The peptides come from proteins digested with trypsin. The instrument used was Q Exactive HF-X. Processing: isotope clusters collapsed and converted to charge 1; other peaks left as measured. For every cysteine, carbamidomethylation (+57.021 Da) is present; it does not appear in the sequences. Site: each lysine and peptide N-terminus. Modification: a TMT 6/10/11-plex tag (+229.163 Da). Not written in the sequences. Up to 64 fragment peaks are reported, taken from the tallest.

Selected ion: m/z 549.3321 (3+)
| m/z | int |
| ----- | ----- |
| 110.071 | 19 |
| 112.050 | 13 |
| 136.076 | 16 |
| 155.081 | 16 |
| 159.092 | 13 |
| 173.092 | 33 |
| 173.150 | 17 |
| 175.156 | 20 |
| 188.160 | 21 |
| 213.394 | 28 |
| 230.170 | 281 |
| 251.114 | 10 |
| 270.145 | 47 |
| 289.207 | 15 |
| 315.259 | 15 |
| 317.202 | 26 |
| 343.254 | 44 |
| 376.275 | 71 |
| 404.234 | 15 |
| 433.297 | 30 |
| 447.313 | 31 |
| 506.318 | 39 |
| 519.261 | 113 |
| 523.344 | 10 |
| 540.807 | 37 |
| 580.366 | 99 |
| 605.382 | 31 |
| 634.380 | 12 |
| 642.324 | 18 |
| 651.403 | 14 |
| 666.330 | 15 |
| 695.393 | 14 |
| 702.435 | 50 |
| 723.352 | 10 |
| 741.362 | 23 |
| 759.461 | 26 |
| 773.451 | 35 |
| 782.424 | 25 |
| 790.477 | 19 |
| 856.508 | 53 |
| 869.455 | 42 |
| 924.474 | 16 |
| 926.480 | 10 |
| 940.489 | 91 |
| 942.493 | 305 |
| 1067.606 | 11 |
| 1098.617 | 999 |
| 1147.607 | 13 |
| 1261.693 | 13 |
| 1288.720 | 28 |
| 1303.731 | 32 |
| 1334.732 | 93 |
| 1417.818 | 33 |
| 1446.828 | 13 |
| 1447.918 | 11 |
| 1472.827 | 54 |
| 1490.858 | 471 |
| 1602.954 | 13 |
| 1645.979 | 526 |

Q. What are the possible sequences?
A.
1. LYQRPGPGTAK (prob. 99%)

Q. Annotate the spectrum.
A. 376.275 [y1+], 447.313 [y2+], 605.382 [y4+], 702.435 [y5+], 759.461 [y6+], 856.508 [y7+], 1303.731 [y10+], 343.254 [b1+], 506.318 [b2+], 634.380 [b3+], 790.477 [b4+], 1098.617 [b8+], 773.451 [b4-NH3+], 540.807 [b8-H2O++], 315.259 [a1+], 1645.979 [prec+], 136.076 [imm(Y)], 230.170 [intact tag]

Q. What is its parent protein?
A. Alpha-N-acetylgalactosaminide alpha-2,6-sialyltransferase 1 (ST6GALNAC1, Q9NSC7), residues 587 to 597.

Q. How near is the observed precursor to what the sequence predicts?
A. A theoretical m/z of 549.3312 puts the error at +1.7 ppm.

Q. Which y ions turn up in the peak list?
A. y1, y2, y4, y5, y6, y7 and y10.

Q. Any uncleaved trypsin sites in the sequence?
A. Zero missed sites.